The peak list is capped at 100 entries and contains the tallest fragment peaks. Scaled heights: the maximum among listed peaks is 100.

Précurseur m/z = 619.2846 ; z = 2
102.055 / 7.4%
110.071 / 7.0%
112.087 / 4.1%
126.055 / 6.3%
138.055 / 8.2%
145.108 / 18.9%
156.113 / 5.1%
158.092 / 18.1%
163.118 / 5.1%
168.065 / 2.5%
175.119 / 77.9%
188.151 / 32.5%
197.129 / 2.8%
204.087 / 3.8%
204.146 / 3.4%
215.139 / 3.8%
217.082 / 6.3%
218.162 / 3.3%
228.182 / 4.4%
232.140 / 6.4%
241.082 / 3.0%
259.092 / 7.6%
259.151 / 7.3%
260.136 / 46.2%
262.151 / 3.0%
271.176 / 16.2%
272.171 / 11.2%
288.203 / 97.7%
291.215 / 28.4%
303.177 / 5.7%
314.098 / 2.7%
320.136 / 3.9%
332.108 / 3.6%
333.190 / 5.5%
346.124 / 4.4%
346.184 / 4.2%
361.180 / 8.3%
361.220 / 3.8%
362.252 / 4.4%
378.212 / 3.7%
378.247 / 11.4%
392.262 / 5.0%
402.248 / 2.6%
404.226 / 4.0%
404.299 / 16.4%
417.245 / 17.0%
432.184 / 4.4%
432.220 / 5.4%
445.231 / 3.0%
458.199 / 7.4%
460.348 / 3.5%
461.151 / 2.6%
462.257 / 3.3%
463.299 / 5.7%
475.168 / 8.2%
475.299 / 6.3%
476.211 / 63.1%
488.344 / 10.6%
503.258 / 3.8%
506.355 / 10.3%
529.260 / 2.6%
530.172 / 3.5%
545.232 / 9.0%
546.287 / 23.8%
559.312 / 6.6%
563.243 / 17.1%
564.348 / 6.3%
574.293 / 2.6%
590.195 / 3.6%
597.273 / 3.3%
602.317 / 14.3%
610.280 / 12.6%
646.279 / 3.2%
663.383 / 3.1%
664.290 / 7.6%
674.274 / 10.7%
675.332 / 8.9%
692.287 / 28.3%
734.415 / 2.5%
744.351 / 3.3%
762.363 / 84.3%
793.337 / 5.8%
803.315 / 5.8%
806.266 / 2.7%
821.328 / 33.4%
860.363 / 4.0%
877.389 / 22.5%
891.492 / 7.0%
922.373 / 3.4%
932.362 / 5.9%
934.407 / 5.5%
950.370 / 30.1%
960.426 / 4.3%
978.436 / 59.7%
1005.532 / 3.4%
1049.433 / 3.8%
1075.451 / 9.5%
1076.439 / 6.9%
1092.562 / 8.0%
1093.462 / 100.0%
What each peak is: 175.119 [y1], 288.203 [y2], 417.245 [y3], 546.287 [y4], 675.332 [y5], 762.363 [y6], 877.389 [y7], 978.436 [y8], 260.136 [b1], 361.180 [b2], 476.211 [b3], 563.243 [b4], 692.287 [b5], 821.328 [b6], 950.370 [b7], 158.092 [y1-17], 271.176 [y2-17], 529.260 [y4-17], 744.351 [y6-18], 860.363 [y7-17], 960.426 [y8-18], 458.199 [b3-18], 545.232 [b4-18], 674.274 [b5-18], 803.315 [b6-18], 932.362 [b7-18], 232.140 [a1], 333.190 [a2], 664.290 [a5], 793.337 [a6], 922.373 [a7], 610.280 [parent-18^2], 217.082 [int TD], 241.082 [int EE-18], 259.092 [int EE], 314.098 [int DSE-18], 332.108 [int DSE], 346.124 [int SEE], 461.151 [int DSEE], 475.168 [int SEEE], 102.055 [imm. E], 112.087 [imm. R-17], 145.108 [intact tag]
Candidate peptides: {"[+144.1021]-DTDSEEEIR": 0.99}
Theoretical neutral mass: 1236.5592 Da
Mass error: -3.7 ppm
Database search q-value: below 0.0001

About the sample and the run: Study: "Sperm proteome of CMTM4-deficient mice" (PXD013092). Taxon: Mus musculus. Sample details: material: sperm; itraq mix: Cmtm4 knockout and wild type. Enzymatic digestion was performed using trypsin. Acquisition was done on Q Exactive.